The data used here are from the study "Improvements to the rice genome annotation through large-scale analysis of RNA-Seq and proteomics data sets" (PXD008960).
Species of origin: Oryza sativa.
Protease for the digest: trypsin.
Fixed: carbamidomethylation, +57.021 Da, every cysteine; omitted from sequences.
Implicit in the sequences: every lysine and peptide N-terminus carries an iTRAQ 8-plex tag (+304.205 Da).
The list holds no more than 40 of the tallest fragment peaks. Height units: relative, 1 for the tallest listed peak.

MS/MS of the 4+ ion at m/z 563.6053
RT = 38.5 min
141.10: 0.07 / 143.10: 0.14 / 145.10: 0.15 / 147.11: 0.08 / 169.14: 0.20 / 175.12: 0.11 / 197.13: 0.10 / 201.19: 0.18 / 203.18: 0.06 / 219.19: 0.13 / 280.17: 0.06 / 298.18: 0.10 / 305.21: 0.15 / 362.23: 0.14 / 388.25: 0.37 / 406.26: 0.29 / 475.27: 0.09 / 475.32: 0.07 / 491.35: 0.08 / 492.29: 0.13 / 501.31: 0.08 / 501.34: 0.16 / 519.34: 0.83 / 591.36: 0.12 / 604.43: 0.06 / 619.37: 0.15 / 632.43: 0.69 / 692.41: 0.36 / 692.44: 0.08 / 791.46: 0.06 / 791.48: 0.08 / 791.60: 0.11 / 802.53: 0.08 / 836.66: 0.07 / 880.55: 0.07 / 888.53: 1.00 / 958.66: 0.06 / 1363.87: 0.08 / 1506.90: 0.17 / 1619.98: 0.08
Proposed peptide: TLLLGEKPVTVFGIR
Est. probability: 0.99
Modifications: only the fixed ones | Mass error: -0.2 ppm | Bond coverage: 11 of 14 | From protein: Glyceraldehyde-3-phosphate dehydrogenase 1, cytosolic (GAPC1, Q0J8A4) | Protein positions: 68-82 | Protein's organism: Oryza sativa | Measured neutral mass: 2250.392 Da
Peaks accounted for:
  175.12 y1
  197.13 PV internal
  280.17 PVT-H2O internal
  298.18 PVT internal
  406.26 b1
  475.27 y4-NH3
  491.35 a2
  492.29 y4
  501.34 b2-H2O
  519.34 b2
  591.36 y5
  604.43 a3
  619.37 GEK internal
  632.43 b3
  692.41 y6
  791.48 y7
  802.53 b5
  880.55 b11^2
  888.53 y8
  1363.87 b7
  1506.90 y11
  1619.98 y12